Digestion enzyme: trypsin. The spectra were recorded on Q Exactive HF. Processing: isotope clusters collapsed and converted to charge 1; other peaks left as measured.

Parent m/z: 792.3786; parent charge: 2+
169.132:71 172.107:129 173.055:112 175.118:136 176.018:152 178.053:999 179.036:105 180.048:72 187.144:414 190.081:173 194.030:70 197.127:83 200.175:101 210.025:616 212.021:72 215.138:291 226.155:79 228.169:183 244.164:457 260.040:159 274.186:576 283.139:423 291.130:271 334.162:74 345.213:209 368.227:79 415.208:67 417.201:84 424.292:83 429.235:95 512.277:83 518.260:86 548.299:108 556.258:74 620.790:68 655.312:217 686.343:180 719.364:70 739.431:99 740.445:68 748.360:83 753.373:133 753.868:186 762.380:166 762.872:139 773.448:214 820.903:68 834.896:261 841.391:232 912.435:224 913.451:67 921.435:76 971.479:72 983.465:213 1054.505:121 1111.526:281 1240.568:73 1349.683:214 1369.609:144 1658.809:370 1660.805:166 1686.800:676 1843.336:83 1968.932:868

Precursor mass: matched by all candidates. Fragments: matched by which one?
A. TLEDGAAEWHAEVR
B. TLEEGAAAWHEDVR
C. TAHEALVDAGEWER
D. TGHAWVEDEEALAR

TLEEGAAAWHEDVR, listed as B.

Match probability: 99%
Matched peaks:
y2 274.186
a2 187.144
b2 215.138
y10 1111.526
y6 841.391
y7 912.435
y5 655.312
y8 983.465
y12 1369.609
y1 175.118
y9 1054.505
y4 518.260
b2-H2O 197.127
y10^2+ 556.258
y11 1240.568
y11^2+ 620.790